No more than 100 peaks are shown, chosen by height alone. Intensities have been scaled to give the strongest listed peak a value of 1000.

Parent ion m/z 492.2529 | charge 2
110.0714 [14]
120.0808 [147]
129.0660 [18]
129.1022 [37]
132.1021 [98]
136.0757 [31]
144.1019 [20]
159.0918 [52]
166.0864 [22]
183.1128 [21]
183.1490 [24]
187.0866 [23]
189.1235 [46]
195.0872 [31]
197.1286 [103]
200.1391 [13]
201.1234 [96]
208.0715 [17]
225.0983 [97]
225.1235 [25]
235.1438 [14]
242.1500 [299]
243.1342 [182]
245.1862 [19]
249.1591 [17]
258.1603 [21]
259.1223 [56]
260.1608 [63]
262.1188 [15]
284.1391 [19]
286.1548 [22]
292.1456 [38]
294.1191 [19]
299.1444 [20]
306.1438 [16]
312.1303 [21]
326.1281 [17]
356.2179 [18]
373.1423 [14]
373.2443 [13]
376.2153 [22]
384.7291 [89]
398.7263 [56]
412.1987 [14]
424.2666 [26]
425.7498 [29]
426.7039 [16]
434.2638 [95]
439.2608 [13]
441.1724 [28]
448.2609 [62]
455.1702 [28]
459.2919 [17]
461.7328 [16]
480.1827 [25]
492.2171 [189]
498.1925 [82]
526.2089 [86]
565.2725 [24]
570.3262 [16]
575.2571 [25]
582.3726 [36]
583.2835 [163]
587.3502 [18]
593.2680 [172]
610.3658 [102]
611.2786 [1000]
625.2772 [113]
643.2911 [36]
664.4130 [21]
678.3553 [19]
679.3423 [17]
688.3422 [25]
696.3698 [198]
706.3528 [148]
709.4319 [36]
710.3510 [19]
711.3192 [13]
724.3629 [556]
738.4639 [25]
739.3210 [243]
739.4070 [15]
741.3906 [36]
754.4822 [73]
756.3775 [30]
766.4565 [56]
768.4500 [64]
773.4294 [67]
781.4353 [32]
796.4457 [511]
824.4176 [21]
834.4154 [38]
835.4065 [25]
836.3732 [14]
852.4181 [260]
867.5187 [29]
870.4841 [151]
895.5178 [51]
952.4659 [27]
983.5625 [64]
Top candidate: GHMEAVNLL (strong)
Mods: none
Calculated mass: 982.4906 Da
Error: +0.7 ppm
Intensity explained: 9%
Bonds covered: 7 of 8
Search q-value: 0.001
What each peak is: 132.1021 y1, 245.1862 y2, 195.0872 b2, 326.1281 b3, 455.1702 b4, 526.2089 b5, 625.2772 b6, 739.3210 b7, 426.7039 b8++, 110.0714 immonium H
Likely also present: GPLRSVWVA, 2+, precursor 492.79. Ions: 189.1235 y2, 424.2666 b4, 610.3658 b6, 796.4457 b7, 895.5178 b8

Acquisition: Taxonomy: Homo sapiens. Recorded for this sample: material: primary tumor tissue (colon); clinical group: colorectal adenocarcinoma; extract: HLA class I peptides (W6/32 immunoprecipitation). Sample preparation did not include digestion with a protease. Recorded on Orbitrap Ascend.